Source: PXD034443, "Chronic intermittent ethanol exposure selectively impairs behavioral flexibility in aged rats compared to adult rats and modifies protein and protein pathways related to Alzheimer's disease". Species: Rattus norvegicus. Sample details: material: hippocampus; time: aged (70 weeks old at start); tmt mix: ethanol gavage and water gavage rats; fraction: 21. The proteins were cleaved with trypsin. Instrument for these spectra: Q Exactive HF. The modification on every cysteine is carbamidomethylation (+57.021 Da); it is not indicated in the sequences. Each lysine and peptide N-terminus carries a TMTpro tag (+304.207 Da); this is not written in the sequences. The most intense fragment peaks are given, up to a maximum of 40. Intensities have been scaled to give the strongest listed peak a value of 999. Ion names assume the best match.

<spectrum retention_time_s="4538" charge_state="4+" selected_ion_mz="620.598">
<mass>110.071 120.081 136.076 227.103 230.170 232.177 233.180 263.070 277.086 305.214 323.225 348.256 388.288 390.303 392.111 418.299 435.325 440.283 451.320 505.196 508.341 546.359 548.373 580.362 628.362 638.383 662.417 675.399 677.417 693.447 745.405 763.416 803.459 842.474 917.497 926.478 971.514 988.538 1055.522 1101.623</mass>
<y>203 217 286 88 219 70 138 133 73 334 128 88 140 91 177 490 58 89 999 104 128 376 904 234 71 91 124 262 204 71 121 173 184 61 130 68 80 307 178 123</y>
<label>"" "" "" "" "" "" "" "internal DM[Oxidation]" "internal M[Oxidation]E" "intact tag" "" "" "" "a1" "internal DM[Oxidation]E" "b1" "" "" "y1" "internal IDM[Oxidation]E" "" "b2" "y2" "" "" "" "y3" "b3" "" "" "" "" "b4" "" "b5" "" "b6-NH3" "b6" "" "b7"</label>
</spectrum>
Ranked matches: {"LQEQNAIDM[Oxidation]EIIVNPK": 0.99}
Modifications: oxidation on M9; Intensity explained: 61%; Cleavages seen: 10 of 15; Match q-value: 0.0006; Protein's organism: Rattus norvegicus; Measured neutral mass: 2478.363 Da; Stretches of unproven order: D8-V13